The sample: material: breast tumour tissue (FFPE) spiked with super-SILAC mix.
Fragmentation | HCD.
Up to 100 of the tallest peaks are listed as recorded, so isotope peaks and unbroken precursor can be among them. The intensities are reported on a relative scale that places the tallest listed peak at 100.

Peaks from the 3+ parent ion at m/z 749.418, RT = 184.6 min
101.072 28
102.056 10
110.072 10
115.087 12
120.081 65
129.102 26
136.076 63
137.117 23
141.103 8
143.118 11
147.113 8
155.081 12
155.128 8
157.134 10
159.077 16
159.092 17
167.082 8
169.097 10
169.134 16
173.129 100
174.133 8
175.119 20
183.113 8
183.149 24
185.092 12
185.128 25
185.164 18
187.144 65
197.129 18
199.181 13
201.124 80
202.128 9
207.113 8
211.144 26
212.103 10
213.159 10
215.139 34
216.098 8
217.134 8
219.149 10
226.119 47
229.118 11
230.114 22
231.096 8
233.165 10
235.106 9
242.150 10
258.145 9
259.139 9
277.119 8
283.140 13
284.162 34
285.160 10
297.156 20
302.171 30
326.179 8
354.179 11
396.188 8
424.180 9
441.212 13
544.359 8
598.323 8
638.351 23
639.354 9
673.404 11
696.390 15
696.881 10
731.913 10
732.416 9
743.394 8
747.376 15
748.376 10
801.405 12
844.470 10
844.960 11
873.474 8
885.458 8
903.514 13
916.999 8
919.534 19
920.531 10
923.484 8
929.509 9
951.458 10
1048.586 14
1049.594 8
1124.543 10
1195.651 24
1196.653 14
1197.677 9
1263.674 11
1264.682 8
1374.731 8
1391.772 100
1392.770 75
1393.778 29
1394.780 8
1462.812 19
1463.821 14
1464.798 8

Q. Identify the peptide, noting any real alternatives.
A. TVTISGPQAPVFEFVEQLRK (confidence 99%)

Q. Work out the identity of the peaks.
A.
- y1, 147.113
- y4, 544.359
- y5, 673.404
- y7, 919.534
- y8, 1048.586
- y9, 1195.651
- y9(2+), 598.323
- y11, 1391.772
- y11(2+), 696.390
- y12, 1462.812
- y12(2+), 731.913
- y14(2+), 844.470
- b2, 201.124
- b3, 302.171
- y1-H2O, 129.102
- y11-NH3, 1374.731
- b2-H2O, 183.113
- b3-H2O, 284.162
- b7-H2O, 638.351
- a2, 173.129
- precursor-H2O(3+), 743.394
- internal ISG, 258.145
- internal GPQ, 283.140
- internal PQA, 297.156
- internal GPQA, 354.179
- immonium Q, 101.072
- immonium E, 102.056
- immonium F, 120.081
- a2 iso1, 174.133
- b2 iso1, 202.128
- b7-H2O iso1, 639.354
- y12(2+) iso1, 732.416
- y7 iso1, 920.531
- y8 iso1, 1049.594
- y9 iso1, 1196.653
- y11 iso1, 1392.770
- y11 iso2, 1393.778
- y11 iso3, 1394.780
- y12 iso1, 1463.821

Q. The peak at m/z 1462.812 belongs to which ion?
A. m/z 1462.812 corresponds to y12, i.e. the last 12 residues (APVFEFVEQLRK), charge 1+.

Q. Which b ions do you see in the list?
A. b2 and b3.

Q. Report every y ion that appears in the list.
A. y1, y4, y5, y7, y8, y9, y11, y12 and y14.